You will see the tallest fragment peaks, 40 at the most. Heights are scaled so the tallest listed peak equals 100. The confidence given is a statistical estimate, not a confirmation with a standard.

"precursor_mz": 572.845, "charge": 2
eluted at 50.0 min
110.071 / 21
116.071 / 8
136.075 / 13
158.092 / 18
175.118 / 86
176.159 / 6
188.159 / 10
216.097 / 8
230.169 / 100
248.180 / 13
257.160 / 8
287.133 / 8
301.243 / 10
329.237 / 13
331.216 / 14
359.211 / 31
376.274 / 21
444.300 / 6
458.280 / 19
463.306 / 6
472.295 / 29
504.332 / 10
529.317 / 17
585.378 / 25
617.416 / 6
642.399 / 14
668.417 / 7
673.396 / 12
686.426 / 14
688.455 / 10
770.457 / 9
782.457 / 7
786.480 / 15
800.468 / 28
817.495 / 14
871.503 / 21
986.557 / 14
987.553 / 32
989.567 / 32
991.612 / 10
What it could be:
1. (+229.16)-EIITNAVR	0.99
Elemental formula: C47[13C]4H90N13[15N]O15; Bonds covered: 7 of 7; Protein: Ribonucleoside-diphosphate reductase subunit M2 (Rrm2, P11157); Location: 292-299; Neutral mass: 1143.675 Da; Residues the ladder does not order: none
Fragment matches: 175.118 (y1), 673.396 (y6), 786.480 (y7), 359.211 (b1), 472.295 (b2), 585.378 (b3), 686.426 (b4), 800.468 (b5), 871.503 (b6), 158.092 (y1-17), 257.160 (y2-17), 668.417 (b4-18), 782.457 (b5-18), 331.216 (a1), 444.300 (a2), 216.097 (int TN), 287.133 (int TNA), 230.169 (whole tag)

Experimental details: The sample originates from Mus musculus. Protease: trypsin. Mass spectrometer Q Exactive Plus, fragmentation HCD.